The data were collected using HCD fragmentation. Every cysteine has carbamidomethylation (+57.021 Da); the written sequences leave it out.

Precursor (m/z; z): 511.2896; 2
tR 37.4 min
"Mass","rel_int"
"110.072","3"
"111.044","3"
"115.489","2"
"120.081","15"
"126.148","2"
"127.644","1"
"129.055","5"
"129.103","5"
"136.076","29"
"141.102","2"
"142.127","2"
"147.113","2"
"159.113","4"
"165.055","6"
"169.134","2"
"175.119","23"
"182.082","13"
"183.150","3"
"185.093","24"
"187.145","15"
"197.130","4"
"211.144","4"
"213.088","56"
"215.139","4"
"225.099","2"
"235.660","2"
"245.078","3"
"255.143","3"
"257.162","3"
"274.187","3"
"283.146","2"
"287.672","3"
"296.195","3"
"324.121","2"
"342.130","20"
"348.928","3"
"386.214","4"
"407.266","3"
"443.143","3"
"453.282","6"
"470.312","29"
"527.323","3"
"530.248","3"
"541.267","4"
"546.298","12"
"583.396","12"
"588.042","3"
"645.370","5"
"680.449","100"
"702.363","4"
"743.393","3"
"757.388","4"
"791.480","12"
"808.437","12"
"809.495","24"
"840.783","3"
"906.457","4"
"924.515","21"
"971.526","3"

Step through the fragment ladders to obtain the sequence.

Precursor m/z 511.2896 at 2+ works out to 1020.565 Da neutral mass.

Here is the y series, read from the C-terminus and starting from water plus a proton (19.018):
y1 175.119: +156.101 = R
y2 274.187: +99.068 = V
y4 470.312: +196.125 = possibly P + V
y5 583.396: +113.084 = L/I
y6 680.449: +97.053 = P
y7 809.495: +129.046 = E
y8 924.515: +115.020 = D
MH+ minus the last y ion: 97.06 = P

b-ion series, N-terminus onward, starting at 1.007 (a proton):
b2 213.088: +212.081 = possibly D + P
b3 342.130: +129.042 = E

From these steps alone: PDEPL[gap 196.125]VR. I and L are not distinguished.

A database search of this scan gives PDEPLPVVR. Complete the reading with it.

196.125 Da is PV, whose residues add up to 196.121.
The whole peptide comes to 1020.560 Da, against 1020.565 measured.

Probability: 0.99
Explained peaks: y6 680.45, b2 213.09, y4 470.31, y7 809.50, a2 185.09, y1 175.12, y8 924.52, b3 342.13, y7-H2O 791.48, y5 583.40, y4-NH3 453.28, int PV 197.13, int PL 211.14, int DE 245.08, y2-NH3 257.16, int PLPV 407.27, int PL-CO 183.15, y2 274.19, b3-H2O 324.12, int PV-CO 169.13, y4++ 235.66